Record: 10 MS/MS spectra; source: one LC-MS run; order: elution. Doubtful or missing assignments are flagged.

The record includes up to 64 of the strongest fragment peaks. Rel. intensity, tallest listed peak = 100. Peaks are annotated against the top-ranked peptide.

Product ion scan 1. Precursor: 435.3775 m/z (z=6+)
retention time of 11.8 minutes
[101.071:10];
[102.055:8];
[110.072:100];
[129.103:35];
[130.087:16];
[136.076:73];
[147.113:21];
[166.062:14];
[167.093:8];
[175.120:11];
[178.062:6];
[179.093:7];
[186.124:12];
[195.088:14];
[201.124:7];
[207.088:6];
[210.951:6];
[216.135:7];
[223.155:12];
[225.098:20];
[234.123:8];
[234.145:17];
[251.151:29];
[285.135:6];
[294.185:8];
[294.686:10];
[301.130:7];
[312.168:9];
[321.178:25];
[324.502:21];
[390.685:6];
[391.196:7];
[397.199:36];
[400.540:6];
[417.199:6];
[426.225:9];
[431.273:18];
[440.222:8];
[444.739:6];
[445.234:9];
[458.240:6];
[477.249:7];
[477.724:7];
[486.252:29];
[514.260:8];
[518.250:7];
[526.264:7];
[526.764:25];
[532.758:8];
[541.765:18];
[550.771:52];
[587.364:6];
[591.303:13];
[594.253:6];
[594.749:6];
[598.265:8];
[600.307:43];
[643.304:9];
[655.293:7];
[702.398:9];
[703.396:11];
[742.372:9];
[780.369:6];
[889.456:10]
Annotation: y1 147.113, y2 234.145, y3 321.178, y4 458.240, y8++ 486.252, y8+++ 324.502, y9++ 550.771, y10++ 600.307, y10+++ 400.540, y13+++ 514.260, b10++ 598.265, b11++ 655.293, y1-H2O 129.103, y1-NH3 130.087, y2-H2O 216.135, y4-H2O 440.222, y5-H2O++ 285.135, y8-H2O++ 477.249, y9-H2O++ 541.765, y10-H2O++ 591.303, GH-CO internal 167.093, KG internal 186.124, GH internal 195.088, SH-H2O internal 207.088, SH internal 225.098, HY internal 301.130, imm. Q 101.071, imm. E 102.055, imm. H 110.072, imm. Y 136.076
Peptide call: N(deam)SHQNKGHYQNVVEVREEHSSK
Chance of being right: 40%
Other candidates: NSHQN(deam)KGHYQNVVEVREEHSSK (confidence 20%); NSHQ(deam)NKGHYQNVVEVREEHSSK (confidence 15%); NSHQNKGHYQ(deam)NVVEVREEHSSK (confidence 10%)
Taxon: Homo sapiens

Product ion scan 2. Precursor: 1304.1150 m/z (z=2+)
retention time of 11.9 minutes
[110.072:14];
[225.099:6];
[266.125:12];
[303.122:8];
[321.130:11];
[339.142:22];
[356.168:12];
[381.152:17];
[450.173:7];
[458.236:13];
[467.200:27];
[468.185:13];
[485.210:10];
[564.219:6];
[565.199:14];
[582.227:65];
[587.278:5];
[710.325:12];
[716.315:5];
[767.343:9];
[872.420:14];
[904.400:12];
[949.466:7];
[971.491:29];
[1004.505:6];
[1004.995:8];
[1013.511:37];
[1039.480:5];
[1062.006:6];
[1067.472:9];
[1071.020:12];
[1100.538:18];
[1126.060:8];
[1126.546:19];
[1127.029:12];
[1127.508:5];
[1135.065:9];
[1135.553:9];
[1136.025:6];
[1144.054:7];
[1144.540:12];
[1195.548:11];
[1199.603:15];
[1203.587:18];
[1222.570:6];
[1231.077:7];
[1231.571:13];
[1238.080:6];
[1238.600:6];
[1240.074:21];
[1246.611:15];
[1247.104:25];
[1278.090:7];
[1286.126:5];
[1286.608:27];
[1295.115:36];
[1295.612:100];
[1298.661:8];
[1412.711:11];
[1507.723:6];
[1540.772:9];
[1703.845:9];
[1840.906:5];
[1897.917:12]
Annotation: y4 458.236, y5 587.278, y6 716.315, y7 872.420, y8 971.491, y9 1100.538, y10 1199.603, y11 1298.661, y12 1412.711, y13 1540.772, y14 1703.845, y15 1840.906, y16 1897.917, y16++ 949.466, y17++ 1013.511, y18++ 1071.020, y19++ 1135.065, y20++ 1203.587, y21++ 1247.104, b3 339.142, b4 467.200, b5 582.227, b6 710.325, b7 767.343, b8 904.400, b9 1067.472, b13 1507.723, b19++ 1144.054, b21++ 1231.077, y17-H2O++ 1004.505, y17-NH3++ 1004.995, y18-H2O++ 1062.006, y19-H2O++ 1126.060, y19-NH3++ 1126.546, y21-H2O++ 1238.080, y21-NH3++ 1238.600, b3-H2O 321.130, b4-NH3 450.173, b5-H2O 564.219, b5-NH3 565.199, b21-NH3++ 1222.570, p-H2O++ 1295.115, p-NH3++ 1295.612, SH internal 225.099, HQ internal 266.125, HQN(deam) internal 381.152, SHQN(deam) internal 468.185, imm. H 110.072, b21++ isotope 1231.571
Peptide call: NSHQN(deam)KGHYQNVVEVREEHSSK
Chance of being right: 98%
Modifications: deamidation on N5; Elemental formula: C108H167N37O39; Theoretical neutral mass: 2606.2222 Da; Matched intensity: 82%; Taxon: Homo sapiens

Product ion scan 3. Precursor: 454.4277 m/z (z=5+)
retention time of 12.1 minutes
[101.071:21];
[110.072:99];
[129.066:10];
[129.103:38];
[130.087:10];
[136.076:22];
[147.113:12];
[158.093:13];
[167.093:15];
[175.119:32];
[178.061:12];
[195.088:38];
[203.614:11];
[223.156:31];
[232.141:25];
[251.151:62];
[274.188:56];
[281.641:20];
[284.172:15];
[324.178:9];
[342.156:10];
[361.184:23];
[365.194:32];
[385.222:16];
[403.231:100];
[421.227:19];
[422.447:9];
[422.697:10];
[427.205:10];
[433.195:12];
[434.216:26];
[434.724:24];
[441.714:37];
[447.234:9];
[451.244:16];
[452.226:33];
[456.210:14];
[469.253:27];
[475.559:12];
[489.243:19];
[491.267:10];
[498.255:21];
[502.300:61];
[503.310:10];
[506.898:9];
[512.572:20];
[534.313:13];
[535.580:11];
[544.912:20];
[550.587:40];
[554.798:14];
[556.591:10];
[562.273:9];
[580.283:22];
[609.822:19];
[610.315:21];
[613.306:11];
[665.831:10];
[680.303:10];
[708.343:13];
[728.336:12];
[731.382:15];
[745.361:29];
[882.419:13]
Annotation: y1 175.119, y2 274.188, y3 403.231, y4 502.300, b14+++ 556.591, y1-NH3 158.093, y3-H2O 385.222, b4-H2O 456.210, b6-H2O 680.303, imm. Q 101.071, imm. H 110.072, imm. Y 136.076
Peptide call: ETKN(deam)SHQNKGHYQNVVEVR
Chance of being right: 55%
Other candidates: ETKNSHQN(deam)KGHYQNVVEVR (confidence 10%); ETKNSHQNKGHYQ(deam)NVVEVR (confidence 5%); ETKNSHQ(deam)NKGHYQNVVEVR (confidence 5%)

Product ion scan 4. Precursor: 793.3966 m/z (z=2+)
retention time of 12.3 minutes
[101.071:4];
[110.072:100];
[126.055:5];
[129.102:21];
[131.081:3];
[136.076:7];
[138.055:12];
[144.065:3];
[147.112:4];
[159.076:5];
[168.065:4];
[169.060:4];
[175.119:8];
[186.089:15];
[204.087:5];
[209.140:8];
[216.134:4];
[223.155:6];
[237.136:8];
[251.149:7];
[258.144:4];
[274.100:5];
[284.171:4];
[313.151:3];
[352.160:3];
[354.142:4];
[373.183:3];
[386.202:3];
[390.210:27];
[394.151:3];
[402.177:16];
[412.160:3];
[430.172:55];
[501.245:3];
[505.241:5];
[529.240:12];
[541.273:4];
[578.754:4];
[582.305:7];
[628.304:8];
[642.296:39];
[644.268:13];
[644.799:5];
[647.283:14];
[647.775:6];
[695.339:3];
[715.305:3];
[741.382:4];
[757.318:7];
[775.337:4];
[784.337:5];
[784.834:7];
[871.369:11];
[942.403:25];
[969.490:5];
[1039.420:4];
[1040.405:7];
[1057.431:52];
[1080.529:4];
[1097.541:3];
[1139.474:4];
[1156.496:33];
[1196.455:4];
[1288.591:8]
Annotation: y1 147.112, y4 541.273, y5 628.304, y6 741.382, y8 969.490, y9 1097.541, b2 159.076, b3 274.100, y1-H2O 129.102, y2-NH3 258.144, y3-H2O 386.202, y9-NH3 1080.529, a2 131.081, imm. Q 101.071, imm. H 110.072
Peptide call: SADSKQDLLSHEQK
Chance of being right: 90%
Modifications: none; Elemental formula: C65H108N20O26; Theoretical neutral mass: 1584.7744 Da; Matched intensity: 26%; Taxon: Homo sapiens

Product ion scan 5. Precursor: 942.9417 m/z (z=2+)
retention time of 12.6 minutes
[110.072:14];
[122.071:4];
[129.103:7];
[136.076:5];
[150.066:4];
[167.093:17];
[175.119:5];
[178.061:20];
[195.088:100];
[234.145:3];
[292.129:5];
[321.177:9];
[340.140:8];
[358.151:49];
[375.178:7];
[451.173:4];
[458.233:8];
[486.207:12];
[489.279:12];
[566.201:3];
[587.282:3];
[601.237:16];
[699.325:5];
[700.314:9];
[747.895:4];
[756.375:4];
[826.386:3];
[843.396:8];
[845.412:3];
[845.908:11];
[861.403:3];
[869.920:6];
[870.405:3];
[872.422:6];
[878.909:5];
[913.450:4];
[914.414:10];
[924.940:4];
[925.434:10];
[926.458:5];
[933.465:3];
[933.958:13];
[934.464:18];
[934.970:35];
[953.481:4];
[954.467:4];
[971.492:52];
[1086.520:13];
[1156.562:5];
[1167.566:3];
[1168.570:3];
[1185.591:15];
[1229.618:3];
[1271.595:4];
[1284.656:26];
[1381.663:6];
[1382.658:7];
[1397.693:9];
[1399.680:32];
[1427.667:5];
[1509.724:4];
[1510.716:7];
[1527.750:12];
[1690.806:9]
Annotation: y2 234.145, y3 321.177, y4 458.233, y5 587.282, y7 872.422, y8 971.492, y9 1086.520, y10 1185.591, y11 1284.656, y12 1399.680, y13 1527.750, y14 1690.806, y14++ 845.908, b2 195.088, b3 358.151, b4 486.207, b5 601.237, b6 700.314, b8 914.414, b12 1427.667, b14++ 826.386, y1-H2O 129.103, y8-H2O 953.481, y8-NH3 954.467, y10-H2O 1167.566, y10-NH3 1168.570, y12-H2O 1381.663, y12-NH3 1382.658, y13-H2O 1509.724, y13-NH3 1510.716, b3-H2O 340.140, a2 167.093, YQ internal 292.129, imm. H 110.072, imm. Y 136.076
Peptide call: GHYQN(deam)VVDVREEHSSK
Chance of being right: 99%
Modifications: deamidation on N5; Elemental formula: C79H121N25O29; Theoretical neutral mass: 1883.8762 Da; Matched intensity: 70%; Taxon: Homo sapiens

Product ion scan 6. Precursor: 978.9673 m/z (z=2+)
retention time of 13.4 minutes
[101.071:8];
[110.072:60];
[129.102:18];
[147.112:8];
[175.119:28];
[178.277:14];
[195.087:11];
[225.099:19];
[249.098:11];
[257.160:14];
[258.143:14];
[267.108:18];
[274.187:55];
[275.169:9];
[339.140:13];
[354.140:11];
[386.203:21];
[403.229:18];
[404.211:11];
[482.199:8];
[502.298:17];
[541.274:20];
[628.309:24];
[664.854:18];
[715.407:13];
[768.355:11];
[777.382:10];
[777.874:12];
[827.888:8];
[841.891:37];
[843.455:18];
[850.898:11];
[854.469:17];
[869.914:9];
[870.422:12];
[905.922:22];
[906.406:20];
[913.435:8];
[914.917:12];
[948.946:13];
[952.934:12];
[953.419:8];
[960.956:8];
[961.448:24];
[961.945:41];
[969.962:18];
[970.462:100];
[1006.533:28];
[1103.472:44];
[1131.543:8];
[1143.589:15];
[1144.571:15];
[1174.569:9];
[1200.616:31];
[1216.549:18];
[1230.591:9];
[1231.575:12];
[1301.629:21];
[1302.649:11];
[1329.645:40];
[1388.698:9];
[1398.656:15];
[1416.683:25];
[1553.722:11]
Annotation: y1 147.112, y2 275.169, y3 404.211, y4 541.274, y5 628.309, y7 854.469, b10 1103.472, b11 1216.549, b12 1329.645, b13 1416.683, b14 1553.722, b14++ 777.382, b15++ 841.891, b16++ 905.922, y1-H2O 129.102, y2-H2O 257.160, y2-NH3 258.143, y3-H2O 386.203, b13-H2O 1398.656, b14-H2O++ 768.355, p-H2O++ 969.962, p-NH3++ 970.462, SH internal 225.099, HE-H2O internal 249.098, HE internal 267.108, SHE internal 354.140, SHEQ internal 482.199, imm. Q 101.071, imm. H 110.072
Peptide call: SGQSTNREQDLLSHEQK
Chance of being right: 80%

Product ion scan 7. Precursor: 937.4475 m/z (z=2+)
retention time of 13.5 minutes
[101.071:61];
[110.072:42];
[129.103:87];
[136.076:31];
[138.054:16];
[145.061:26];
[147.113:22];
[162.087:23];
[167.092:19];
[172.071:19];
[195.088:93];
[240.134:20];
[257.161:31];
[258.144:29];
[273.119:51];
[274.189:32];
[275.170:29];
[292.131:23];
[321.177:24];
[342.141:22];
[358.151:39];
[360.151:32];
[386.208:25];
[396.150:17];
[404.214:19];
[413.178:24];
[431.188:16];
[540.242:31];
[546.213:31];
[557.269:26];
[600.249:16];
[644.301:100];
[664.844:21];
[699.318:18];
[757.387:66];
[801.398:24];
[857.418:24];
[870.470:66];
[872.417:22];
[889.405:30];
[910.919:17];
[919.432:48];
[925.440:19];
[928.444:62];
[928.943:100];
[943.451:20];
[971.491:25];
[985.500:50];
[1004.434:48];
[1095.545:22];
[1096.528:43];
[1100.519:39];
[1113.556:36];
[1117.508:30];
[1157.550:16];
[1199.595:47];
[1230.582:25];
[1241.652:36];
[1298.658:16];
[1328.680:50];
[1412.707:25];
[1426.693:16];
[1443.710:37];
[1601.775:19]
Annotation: y1 147.113, y2 275.170, y3 404.214, y4 557.269, y5 644.301, y6 757.387, y7 870.470, y8 985.500, y9 1113.556, y10 1241.652, y11 1328.680, y11++ 664.844, y12 1443.710, y14 1601.775, y14++ 801.398, b2 145.061, b3 273.119, b4 360.151, b5 431.188, b6 546.213, b9 889.405, b10 1004.434, b11 1117.508, y1-H2O 129.103, y2-H2O 257.161, y2-NH3 258.144, y3-H2O 386.208, y4-NH3 540.242, y9-H2O 1095.545, y9-NH3 1096.528, y12-NH3 1426.693, b4-H2O 342.141, b5-H2O 413.178, p-H2O++ 928.444, p-NH3++ 928.943, imm. Q 101.071, imm. H 110.072
Peptide call: SGQSADSKQDLLSH(ox)EQK
Chance of being right: 90%
Modifications: oxidation on H14; Elemental formula: C75H124N24O32; Theoretical neutral mass: 1872.8813 Da; Matched intensity: 67%; Taxon: Homo sapiens

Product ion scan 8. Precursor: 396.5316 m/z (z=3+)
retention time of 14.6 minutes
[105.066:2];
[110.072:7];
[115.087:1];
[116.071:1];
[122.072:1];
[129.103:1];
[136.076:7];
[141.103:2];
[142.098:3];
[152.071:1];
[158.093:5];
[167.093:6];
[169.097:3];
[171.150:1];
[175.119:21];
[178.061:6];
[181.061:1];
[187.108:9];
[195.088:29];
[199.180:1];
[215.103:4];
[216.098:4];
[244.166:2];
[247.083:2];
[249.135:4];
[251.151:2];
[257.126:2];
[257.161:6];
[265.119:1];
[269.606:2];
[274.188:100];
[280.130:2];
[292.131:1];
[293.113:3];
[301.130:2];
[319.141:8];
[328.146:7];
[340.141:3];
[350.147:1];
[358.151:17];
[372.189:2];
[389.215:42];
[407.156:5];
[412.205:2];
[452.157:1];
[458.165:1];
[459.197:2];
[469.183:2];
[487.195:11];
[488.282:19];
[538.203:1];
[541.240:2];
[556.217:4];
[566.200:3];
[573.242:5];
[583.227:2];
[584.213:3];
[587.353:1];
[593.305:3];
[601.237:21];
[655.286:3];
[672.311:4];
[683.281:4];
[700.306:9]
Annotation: y1 175.119, y2 274.188, y3 389.215, y4 488.282, y5 587.353, b2 195.088, b3 358.151, b4 487.195, b5 601.237, b6 700.306, y1-NH3 158.093, y2-NH3 257.161, y3-NH3 372.189, b3-H2O 340.141, b4-H2O 469.183, b5-H2O 583.227, b5-NH3 584.213, b6-NH3 683.281, a2 167.093, a4 459.197, a5 573.242, a6 672.311, VD-CO internal 187.108, VD internal 215.103, YQ(deam)-CO internal 265.119, YQ(deam) internal 293.113, HY internal 301.130, YQ(deam)N internal 407.156, imm. H 110.072, imm. Y 136.076
Peptide call: GHYQ(deam)NVVDVR
Chance of being right: 95%
Modifications: deamidation on Q4; Elemental formula: C51H78N16O17; Theoretical neutral mass: 1186.5731 Da; Matched intensity: 81%; Taxon: Homo sapiens

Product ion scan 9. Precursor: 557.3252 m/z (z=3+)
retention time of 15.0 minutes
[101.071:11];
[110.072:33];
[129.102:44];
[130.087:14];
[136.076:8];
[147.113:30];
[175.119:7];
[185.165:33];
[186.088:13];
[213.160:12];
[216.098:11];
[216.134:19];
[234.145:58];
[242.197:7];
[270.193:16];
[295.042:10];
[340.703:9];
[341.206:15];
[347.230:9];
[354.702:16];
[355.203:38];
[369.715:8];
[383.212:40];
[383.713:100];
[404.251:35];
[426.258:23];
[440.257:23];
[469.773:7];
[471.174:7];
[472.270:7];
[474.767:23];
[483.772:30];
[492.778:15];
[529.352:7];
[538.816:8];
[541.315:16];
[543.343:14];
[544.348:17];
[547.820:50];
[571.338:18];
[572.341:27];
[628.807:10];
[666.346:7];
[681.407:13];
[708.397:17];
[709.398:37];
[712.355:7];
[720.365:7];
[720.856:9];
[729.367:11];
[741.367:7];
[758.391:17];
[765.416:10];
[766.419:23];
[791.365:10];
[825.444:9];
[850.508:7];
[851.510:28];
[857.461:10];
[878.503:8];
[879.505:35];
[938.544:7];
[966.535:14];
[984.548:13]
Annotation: no ion series assigned
Peptide call: unknown

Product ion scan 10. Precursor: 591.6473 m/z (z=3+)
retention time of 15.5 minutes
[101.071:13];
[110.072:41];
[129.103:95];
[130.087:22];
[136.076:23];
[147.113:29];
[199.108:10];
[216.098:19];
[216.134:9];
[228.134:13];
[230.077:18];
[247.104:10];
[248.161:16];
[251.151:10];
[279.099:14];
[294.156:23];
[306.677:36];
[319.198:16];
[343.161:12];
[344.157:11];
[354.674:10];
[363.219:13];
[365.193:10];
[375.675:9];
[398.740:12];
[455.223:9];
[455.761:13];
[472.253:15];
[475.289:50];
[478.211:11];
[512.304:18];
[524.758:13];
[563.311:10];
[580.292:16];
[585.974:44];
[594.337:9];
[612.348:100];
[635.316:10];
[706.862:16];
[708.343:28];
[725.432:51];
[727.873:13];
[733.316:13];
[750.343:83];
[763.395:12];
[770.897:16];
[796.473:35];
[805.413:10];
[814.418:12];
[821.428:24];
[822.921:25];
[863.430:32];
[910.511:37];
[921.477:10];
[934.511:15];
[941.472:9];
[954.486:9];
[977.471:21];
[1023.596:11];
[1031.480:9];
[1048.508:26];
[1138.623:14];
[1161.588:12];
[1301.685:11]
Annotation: y1 147.113, y2 248.161, y3 319.198, y4 475.289, y5 612.348, y5++ 306.677, y6 725.432, y6++ 363.219, y7 796.473, y7++ 398.740, y8 910.511, y8++ 455.761, y9 1023.596, y9++ 512.304, y10 1138.623, y11 1301.685, y14++ 822.921, b2 216.134, b4 472.253, b5 635.316, b6 750.343, b6++ 375.675, b7 863.430, b8 977.471, b9 1048.508, b9++ 524.758, b10 1161.588, b12++ 727.873, b13++ 763.395, y1-H2O 129.103, y1-NH3 130.087, y5-H2O 594.337, y12-NH3++ 706.862, y13-NH3++ 770.897, b2-NH3 199.108, b4-NH3 455.223, b6-NH3 733.316, b9-NH3 1031.480, p-NH3+++ 585.974, SQ internal 216.098, LN internal 228.134, LH internal 251.151, YD internal 279.099, HK(fo) internal 294.156, DLN internal 343.161, SQQ internal 344.157, HK(fo)A internal 365.193, imm. Q 101.071, imm. H 110.072, imm. Y 136.076
Peptide call: KSQQYDLNALHK(fo)ATK
Chance of being right: 90%
Modifications: formylation on K12; Elemental formula: C77H125N23O25; Theoretical neutral mass: 1771.9217 Da; Matched intensity: 86%; Taxon: Homo sapiens

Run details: The sample was sourced from Homo sapiens. Protein cleavage by trypsin. Acquired on Orbitrap Fusion Lumos.